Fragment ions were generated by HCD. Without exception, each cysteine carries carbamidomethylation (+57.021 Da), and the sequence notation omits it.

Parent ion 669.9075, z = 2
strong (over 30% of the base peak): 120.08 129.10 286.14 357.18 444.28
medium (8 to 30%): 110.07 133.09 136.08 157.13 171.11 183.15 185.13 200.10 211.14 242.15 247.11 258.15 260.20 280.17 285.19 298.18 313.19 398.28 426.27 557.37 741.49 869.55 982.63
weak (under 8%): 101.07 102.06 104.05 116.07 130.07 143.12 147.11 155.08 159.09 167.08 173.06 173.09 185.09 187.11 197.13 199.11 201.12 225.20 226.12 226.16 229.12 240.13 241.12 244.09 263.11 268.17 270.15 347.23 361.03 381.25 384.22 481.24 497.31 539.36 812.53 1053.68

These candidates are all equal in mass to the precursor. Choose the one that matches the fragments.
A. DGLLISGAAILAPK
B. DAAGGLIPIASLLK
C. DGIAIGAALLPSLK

DGIAIGAALLPSLK, labeled C. b and y ions that find a matching peak: 4 for A, 3 for B and 13 for C.

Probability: 99%
Assignments: 147.11 [y1]; 260.20 [y2]; 347.23 [y3]; 444.28 [y4]; 557.37 [y5]; 741.49 [y7]; 812.53 [y8]; 869.55 [y9]; 982.63 [y10]; 1053.68 [y11]; 173.06 [b2]; 286.14 [b3]; 357.18 [b4]; 129.10 [y1-18]; 426.27 [y4-18]; 539.36 [y5-18]; 258.15 [a3]; 143.12 [int(GI-28)]; 157.13 [int(IA-28)]; 167.08 [int(PS-18)]; 171.11 [int(GI)]; 183.15 [int(LP-28)]; 185.09 [int(PS)]; 185.13 [int(IA)]; 200.10 [int(GAA)]; 201.12 [int(SL)]; 211.14 [int(LP)]; 242.15 [int(GIA)]; 280.17 [int(LPS-18)]; 298.18 [int(LPS)]; 313.19 [int(AIGA)]